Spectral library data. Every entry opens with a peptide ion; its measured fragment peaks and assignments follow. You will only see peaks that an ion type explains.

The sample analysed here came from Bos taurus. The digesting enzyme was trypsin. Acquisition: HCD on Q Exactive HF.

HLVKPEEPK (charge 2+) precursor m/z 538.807
110.07, 999 [Imm-H]; 129.10, 427 [y1-H2O]; 147.11, 218 [y1]; 223.16, 615 [a2]; 226.16, 183 [y2-H2O];
244.17, 612 [y2]; 251.15, 573 [b2]; 332.20, 141 [b3-H2O]; 599.30, 413 [y5]; 727.40, 122 [y6];
826.47, 443 [y7]; 833.45, 214 [b7]
Match probability: 99%

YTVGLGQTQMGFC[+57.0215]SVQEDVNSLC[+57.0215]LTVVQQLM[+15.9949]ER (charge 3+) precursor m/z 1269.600
175.12, 319 [y1]; 451.20, 293 [y3]; 564.28, 248 [y4]; 692.34, 352 [y5]; 756.40, 292 [y6-CH4SO];
820.40, 796 [y6]; 855.47, 389 [y7-CH4SO]; 919.47, 999 [y7]; 948.48, 157 [b9]; 954.53, 176 [y8-CH4SO];
1018.53, 471 [y8]; 1055.58, 340 [y9-CH4SO]; 1061.50, 154 [b10-H2O]; 1079.52, 202 [b10]; 1101.57, 518 [y9-H2O];
1119.58, 697 [y9]; 1214.65, 252 [y10-H2O]; 1232.67, 312 [y10]; 1328.71, 480 [y11-CH4SO]; 1392.70, 575 [y11];
1505.78, 182 [y12]; 1592.81, 148 [y13]; 1706.86, 203 [y14]
Match probability: 99%